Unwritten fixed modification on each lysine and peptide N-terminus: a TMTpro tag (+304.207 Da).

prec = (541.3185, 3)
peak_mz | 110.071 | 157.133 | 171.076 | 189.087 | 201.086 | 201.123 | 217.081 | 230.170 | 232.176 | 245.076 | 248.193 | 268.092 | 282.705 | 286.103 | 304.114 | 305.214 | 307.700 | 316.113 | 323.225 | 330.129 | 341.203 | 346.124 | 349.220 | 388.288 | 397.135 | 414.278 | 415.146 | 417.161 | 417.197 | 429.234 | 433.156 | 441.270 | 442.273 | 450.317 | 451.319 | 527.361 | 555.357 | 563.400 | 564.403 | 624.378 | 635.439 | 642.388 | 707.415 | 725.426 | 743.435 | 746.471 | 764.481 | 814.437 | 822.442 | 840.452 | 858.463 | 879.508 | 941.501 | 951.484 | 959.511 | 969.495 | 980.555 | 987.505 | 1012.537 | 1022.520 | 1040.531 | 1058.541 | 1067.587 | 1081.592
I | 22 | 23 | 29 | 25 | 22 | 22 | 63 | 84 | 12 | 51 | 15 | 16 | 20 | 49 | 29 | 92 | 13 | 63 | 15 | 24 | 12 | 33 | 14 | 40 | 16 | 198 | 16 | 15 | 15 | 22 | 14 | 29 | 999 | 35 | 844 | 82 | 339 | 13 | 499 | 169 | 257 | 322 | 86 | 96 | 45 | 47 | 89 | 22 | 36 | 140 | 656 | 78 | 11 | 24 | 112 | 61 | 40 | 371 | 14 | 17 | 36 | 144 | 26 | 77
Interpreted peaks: y1 (451.319), y2 (564.403), y2 2+ (282.705), y3 (635.439), y4 (764.481), y5 (879.508), y6 (980.555), y7 (1067.587), b1 (442.273), b2 (555.357), b3 (642.388), b4 (743.435), b5 (858.463), b6 (987.505), b7 (1058.541), y4-H2O (746.471), b3-H2O (624.378), b4-H2O (725.426), b5-H2O (840.452), b6-H2O (969.495), b7-H2O (1040.531), a1 (414.278), a2 (527.361), a6 (959.511), int(ST-H2O) (171.076), int(ST) (189.087), int(EA) (201.086), int(IS) (201.123), int(TD) (217.081), int(DE) (245.076), int(STD-H2O) (286.103), int(STD) (304.114), int(DEA) (316.113), int(TDE) (346.124), int(TDEA) (417.161), int(ISTD) (417.197), int(STDE) (433.156), imm. H (110.071), tag ion (305.214)
Matches:
#1 HISTDEALK (confident)
Matched intensity: 90% | Cleavages seen: 8 of 8 | Protein match: Peroxisomal bifunctional enzyme (Ehhadh, Q9DBM2) | Observed mass: 1620.934 Da | Order not shown by the fragments: none

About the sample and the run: Sampled organism(s): Mus musculus. Proteomic atlas of aging across eight mouse tissues (aorta, brain, heart, kidney, liver, lung, gastrocnemius muscle, abdominal skin) from male mice aged 6, 15, 24 and 30 months, with 4 biological replicates per age. Whole-tissue lysates and, for five tissues, a low-soluble protein-enriched fraction were analysed with TMT16plex labelling, so each multiplexed run combines all ages. Sample details: strain: C57BL/6J; genotype: wild type; mixed in run: ages 6, 15, 24 and 30 months. The protease here was trypsin. Measurements were performed with Orbitrap Fusion Lumos as the instrument.